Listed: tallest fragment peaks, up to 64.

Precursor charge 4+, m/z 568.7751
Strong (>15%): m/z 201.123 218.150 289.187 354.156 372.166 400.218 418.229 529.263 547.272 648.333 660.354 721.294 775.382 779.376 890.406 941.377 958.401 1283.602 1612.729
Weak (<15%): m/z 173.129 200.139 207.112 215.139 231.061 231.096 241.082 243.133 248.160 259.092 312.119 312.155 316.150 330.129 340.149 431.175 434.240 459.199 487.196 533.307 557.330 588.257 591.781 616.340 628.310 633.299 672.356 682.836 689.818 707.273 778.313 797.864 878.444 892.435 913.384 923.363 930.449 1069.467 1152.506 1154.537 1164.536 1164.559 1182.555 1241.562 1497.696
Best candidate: SFHSFDGYKITVDDLEEAAK [very strong]
PTMs: none
Molecular formula: C102H150N24O35
Share of listed intensity explained: 75%
Source protein: Cyclase (SMACR_03917, A0A8S9A343)
Neutral mass: 2271.071 Da
Stretches of unproven order: S1-H3, F5-D6, A19-K20
Labelled peaks:
200.139	y2-H2O+
201.123	y2-NH3+
207.112	a2+
215.139	IT internal
218.150	y2+
231.061	DD internal
231.096	EE-CO internal
241.082	EE-H2O internal
243.133	LE internal
259.092	EE internal
289.187	y3+
316.150	TVD internal
330.129	VDD internal
354.156	b3-H2O+
372.166	b3+
400.218	y4-H2O+
418.229	y4+
431.175	TVDD internal
459.199	b4+
487.196	HSFD internal
529.263	y5-H2O+
547.272	y5+
588.257	b5-H2O+
591.781	b10++
633.299	b11-H2O++
660.354	y6+
682.836	b12-H2O++
721.294	b6+
775.382	y7+
778.313	b7+
797.864	b14-H2O++
890.406	y8+
913.384	a8+
923.363	b8-H2O+
941.377	b8+
1069.467	b9+
1164.536	b10-H2O+
1182.555	b10+
1283.602	b11+
1497.696	b13+
1612.729	b14+

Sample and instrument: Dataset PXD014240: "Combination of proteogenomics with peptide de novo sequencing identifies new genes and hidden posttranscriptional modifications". Sample organism: Sordaria macrospora. Sample details: strain: R19027 (wild type); genotype: wild type; genome: PRJNA391581; material: mycelium; time: 7 days; medium: BMM liquid medium; method: trypsin digestion, pH 8. Peptides were generated by digestion with trypsin.